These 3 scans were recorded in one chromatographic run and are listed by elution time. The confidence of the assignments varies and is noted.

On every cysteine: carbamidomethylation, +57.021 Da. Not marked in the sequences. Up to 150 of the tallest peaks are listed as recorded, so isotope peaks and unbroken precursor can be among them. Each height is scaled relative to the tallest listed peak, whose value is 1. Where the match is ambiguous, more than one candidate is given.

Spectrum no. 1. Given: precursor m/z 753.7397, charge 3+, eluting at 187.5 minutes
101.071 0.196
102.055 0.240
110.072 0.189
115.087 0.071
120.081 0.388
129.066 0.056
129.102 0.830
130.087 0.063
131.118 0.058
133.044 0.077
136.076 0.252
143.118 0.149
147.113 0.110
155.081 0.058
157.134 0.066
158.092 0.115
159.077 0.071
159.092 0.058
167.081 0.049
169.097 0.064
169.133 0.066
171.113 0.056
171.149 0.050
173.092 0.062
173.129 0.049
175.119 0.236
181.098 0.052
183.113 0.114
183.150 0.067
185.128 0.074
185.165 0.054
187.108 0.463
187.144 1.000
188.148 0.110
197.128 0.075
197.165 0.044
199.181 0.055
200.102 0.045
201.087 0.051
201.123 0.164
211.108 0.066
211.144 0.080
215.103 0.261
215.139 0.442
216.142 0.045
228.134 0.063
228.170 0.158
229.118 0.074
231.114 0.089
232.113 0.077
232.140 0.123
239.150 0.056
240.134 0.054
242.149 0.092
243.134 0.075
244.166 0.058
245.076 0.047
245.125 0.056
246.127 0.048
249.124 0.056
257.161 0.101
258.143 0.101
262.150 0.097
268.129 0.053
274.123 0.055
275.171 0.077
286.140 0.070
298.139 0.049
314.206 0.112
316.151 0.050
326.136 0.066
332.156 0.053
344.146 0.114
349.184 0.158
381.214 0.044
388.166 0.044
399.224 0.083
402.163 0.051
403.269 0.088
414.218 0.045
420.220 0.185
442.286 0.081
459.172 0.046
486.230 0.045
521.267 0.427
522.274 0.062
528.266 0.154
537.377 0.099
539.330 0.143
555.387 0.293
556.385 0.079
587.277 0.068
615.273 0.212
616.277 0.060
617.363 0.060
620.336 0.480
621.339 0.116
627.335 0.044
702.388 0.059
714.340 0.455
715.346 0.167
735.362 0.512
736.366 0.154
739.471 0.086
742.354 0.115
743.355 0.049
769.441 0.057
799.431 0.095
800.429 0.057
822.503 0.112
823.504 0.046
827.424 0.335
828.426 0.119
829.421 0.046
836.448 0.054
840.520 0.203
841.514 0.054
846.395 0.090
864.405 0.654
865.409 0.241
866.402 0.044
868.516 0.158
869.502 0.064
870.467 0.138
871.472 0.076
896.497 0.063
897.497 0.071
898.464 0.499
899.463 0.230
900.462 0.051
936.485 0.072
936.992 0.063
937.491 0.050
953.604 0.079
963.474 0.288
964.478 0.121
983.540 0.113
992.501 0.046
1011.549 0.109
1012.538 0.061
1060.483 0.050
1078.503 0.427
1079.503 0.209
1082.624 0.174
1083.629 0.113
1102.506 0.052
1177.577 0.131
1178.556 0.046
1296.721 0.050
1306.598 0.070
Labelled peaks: y1 175.119, y2 262.150, y3 349.184, y4 420.220, y5 521.267, y6 620.336, y7 735.362, y8 864.405, y9 963.474, y10 1078.503, y11 1177.577, b2 215.139, b3 314.206, b5 555.387, b7 739.471, b8 840.520, b9 953.604, y1-NH3 158.092, y2-NH3 245.125, y3-NH3 332.156, y8-H2O 846.395, y10-H2O 1060.483, b2-H2O 197.128, b5-H2O 537.377, b8-H2O 822.503, a2 187.144, internal TA-H2O 155.081, internal AS 159.077, internal TA 173.092, internal VT-CO 173.129, internal VT-H2O 183.113, internal IP-CO 183.150, internal VD-CO 187.108, internal VT 201.123, internal EV-H2O 211.108, internal IP 211.144, internal VD 215.103, internal VK 228.170, internal EV 229.118, internal LE 243.134, internal ED 245.076, internal PST-H2O 268.129, internal PST 286.140, internal DVT-H2O 298.139, internal DVT 316.151, internal EVD-H2O 326.136, internal EVD 344.146, internal IPST 399.224, internal DVED 459.172, internal PSTLE 528.266, internal PSTLEV 627.335, imm. E 102.055, a2 isotope 188.148, b2 isotope 216.142, y5 isotope 522.274, b5 isotope 556.385, y6 isotope 621.339, y7 isotope 736.366, b8-H2O isotope 823.504, y8 isotope 865.409, y9 isotope 964.478, y10 isotope 1079.503
Top candidate: TIVKIPSTLEVDVEDVTASSR
Match confidence: almost certain, 99%
Matched intensity: 53% | Bond coverage: 17 of 20 | Protein: Protein THEMIS2 (THEMIS2, Q5TEJ8) | Protein positions: 219-239 | Organism: Homo sapiens | Stretches of unproven order: T1-I2, K4-I5, P6-S7

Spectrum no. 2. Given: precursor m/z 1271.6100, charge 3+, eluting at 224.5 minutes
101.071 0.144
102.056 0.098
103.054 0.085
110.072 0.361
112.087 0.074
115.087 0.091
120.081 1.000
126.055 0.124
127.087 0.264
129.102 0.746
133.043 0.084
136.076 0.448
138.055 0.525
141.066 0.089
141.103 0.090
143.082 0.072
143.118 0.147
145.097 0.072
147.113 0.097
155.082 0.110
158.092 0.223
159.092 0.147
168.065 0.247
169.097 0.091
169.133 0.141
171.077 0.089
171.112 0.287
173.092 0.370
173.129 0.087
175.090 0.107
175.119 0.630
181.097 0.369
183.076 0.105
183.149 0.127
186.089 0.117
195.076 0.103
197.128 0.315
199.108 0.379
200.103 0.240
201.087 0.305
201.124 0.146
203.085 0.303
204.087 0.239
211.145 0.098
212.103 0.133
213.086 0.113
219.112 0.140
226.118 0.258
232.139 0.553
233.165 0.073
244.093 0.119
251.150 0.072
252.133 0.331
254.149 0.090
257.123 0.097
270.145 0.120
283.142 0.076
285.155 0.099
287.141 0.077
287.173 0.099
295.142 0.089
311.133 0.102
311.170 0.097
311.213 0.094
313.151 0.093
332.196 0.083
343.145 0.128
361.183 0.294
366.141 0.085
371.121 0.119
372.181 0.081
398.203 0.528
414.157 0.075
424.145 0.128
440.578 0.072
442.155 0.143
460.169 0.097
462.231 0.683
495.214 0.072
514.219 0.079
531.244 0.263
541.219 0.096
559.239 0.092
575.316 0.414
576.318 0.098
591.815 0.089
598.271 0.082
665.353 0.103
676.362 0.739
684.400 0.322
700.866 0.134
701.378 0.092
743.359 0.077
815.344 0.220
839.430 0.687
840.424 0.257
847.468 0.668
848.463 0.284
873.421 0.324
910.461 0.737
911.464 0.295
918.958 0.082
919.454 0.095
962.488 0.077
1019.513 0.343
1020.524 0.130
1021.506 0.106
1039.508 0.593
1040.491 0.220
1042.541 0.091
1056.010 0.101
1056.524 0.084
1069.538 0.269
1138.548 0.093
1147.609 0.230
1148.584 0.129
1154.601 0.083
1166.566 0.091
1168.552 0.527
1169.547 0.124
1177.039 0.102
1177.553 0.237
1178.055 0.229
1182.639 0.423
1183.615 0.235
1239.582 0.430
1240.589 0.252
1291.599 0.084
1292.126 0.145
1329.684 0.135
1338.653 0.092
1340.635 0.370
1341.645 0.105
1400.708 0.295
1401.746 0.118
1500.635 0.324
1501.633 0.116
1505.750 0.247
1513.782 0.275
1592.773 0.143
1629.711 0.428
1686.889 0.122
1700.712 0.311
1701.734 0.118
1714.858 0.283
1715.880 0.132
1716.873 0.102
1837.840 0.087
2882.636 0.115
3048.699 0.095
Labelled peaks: y1 175.119, y2 232.139, y3 361.183, y3++ 181.097, y4 462.231, y5 575.316, y6 676.362, y7 839.430, y8 910.461, y9 1039.508, y10 1168.552, y11 1239.582, y12 1340.635, y13 1500.635, y14 1629.711, y14++ 815.344, y15 1700.712, b2 203.085, b8 873.421, b10 1069.538, b11 1182.639, b11++ 591.815, b12 1329.684, b12++ 665.353, b13 1400.708, b13++ 700.866, y1-NH3 158.092, y9-H2O 1021.506, b4-H2O 343.145, b22-NH3++ 1148.584, a2 175.090, internal TA-CO 145.097, internal TA-H2O 155.082, internal PV-CO 169.133, internal PT-CO 171.112, internal TA 173.092, internal SI-CO 173.129, internal AE-H2O 183.076, internal PV 197.128, internal PT 199.108, internal AQ 200.103, internal AE 201.087, internal SI 201.124, internal N[Deamidated]P 213.086, internal FA 219.112, internal NE 244.093, internal PTA-H2O 252.133, internal PTA 270.145, internal IFA 332.196, internal PTAQ 398.203, imm. Q 101.071, imm. E 102.056, imm. R-NH3 112.087, imm. F 120.081, imm. C(cam) 133.043, imm. Y 136.076, y5 isotope 576.318, y8 isotope 911.464, y10 isotope 1169.547, y11 isotope 1240.589, y12 isotope 1341.645, y13 isotope 1501.633
Top candidate: AMASINERPVIFALSN[Deamidated]PTAQAECTAEEAYTLTEGR
Match confidence: about even, 45%
Next best: AMASINERPVIFALSNPTAQAECTAEEAYTLTEGR at M+1 (less likely, 35%); AMASINERPVIFALSNPTAQ[Deamidated]AECTAEEAYTLTEGR (less likely, 15%)
Protein: NAD-dependent malic enzyme, mitochondrial (ME2, P23368) | Protein positions: 406-440 | Organism: Homo sapiens

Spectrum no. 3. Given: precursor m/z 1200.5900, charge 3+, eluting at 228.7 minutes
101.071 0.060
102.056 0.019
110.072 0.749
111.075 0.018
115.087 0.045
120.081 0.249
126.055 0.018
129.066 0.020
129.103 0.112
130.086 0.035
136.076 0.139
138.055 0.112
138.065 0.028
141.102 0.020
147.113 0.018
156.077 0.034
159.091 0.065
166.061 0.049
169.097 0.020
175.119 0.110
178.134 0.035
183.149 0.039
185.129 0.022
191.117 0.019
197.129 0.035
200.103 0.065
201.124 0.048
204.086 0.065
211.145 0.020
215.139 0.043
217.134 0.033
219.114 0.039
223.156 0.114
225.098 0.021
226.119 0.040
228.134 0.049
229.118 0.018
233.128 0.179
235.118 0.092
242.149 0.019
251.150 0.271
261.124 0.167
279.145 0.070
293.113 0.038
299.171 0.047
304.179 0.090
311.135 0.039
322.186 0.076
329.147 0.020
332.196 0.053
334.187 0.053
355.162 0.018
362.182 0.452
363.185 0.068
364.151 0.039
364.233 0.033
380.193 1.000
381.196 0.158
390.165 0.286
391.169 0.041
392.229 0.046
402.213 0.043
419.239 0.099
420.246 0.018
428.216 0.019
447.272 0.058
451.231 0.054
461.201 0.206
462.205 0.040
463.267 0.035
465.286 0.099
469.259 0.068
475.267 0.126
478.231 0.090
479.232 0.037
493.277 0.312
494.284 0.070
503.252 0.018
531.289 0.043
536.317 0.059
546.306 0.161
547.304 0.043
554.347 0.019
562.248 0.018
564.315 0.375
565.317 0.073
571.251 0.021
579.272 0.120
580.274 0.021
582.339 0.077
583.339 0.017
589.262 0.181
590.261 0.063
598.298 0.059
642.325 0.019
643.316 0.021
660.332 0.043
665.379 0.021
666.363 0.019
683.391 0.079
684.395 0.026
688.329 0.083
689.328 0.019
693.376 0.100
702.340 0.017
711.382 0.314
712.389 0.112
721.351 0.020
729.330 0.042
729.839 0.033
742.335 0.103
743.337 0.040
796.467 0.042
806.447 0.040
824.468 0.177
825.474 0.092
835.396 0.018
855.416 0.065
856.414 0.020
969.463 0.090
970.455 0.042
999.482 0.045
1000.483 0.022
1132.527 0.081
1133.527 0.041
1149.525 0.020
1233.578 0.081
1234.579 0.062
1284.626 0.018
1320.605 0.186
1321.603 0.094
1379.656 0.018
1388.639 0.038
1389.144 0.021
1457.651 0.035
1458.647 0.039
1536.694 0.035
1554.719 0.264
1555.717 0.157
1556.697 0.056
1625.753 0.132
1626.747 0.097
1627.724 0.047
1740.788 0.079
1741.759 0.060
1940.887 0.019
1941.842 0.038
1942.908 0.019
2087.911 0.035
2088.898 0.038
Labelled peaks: y1 175.119, y2 322.186, y3 419.239, y4 579.272, y5 742.335, y6 855.416, y6++ 428.216, y7 969.463, y8 1132.527, y9 1233.578, y10 1320.605, y11++ 729.330, y12 1554.719, y13 1625.753, y14 1740.788, y16 1940.887, b3 380.193, b4 493.277, b5 564.315, b6 711.382, b7 824.468, y2-H2O 304.179, y3-NH3 402.213, y4-NH3 562.248, y12-H2O 1536.694, b3-H2O 362.182, b4-H2O 475.267, b5-H2O 546.306, b6-H2O 693.376, a1 102.056, a2 215.139, a4 465.286, a5 536.317, a6 683.391, internal AP-CO 141.102, internal AP 169.097, internal LP-CO 183.149, internal LA 185.129, internal AF-CO 191.117, internal AQ 200.103, internal SL 201.124, internal LP 211.145, internal AF 219.114, internal IH-CO 223.156, internal HS 225.098, internal QV 228.134, internal LD 229.118, internal PY-CO 233.128, internal PH 235.118, internal IH 251.150, internal PY 261.124, internal YE 293.113, internal AQV 299.171, internal EAQ-H2O 311.135, internal EAQ 329.147, internal LAF 332.196, internal YEA 364.151, internal IHL 364.233, internal PYE 390.165, internal PYEA 461.201, internal HLAF 469.259, internal LPYE 503.252, internal PYEAQ 589.262, internal PYEAQV 688.329, imm. Q 101.071, imm. H 110.072, imm. F 120.081, imm. Y 136.076, imm. H isotope 111.075, b3-H2O isotope 363.185, b3 isotope 381.196, internal PYE isotope 391.169, y3 isotope 420.246, internal PYEA isotope 462.205, b4 isotope 494.284, b5-H2O isotope 547.304, b5 isotope 565.317, y4 isotope 580.274, internal PYEAQ isotope 590.261, a6 isotope 684.395, internal PYEAQV isotope 689.328, b6 isotope 712.389, y5 isotope 743.337, b7 isotope 825.474, y6 isotope 856.414, y8 isotope 1133.527, y9 isotope 1234.579, y10 isotope 1321.603, y12 isotope 1555.717, y13 isotope 1626.747
Top candidate: EIHLAFLPYEAQVFSLDAPHSTYNLYCPFR at M+1
Match confidence: more likely than not, 80%
Next best: EIHLAFLPYEAQ[Deamidated]VFSLDAPHSTYNLYCPFR (less likely, 5%)
The 1 Da shift has two readings: isotope or deamidation.
Protein: Syntaxin-binding protein 2 (STXBP2, Q15833) | Protein positions: 132-161 | Organism: Homo sapiens

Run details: The biological material was derived from Homo sapiens. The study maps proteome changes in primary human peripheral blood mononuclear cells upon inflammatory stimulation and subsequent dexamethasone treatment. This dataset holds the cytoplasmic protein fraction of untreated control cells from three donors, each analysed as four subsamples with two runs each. Sample conditions: material: peripheral blood mononuclear cells; treatment: untreated control; extract: cytoplasmic proteins; method: LC-MS/MS, Q Exactive. Cleaved with trypsin. Precursors were fragmented using HCD.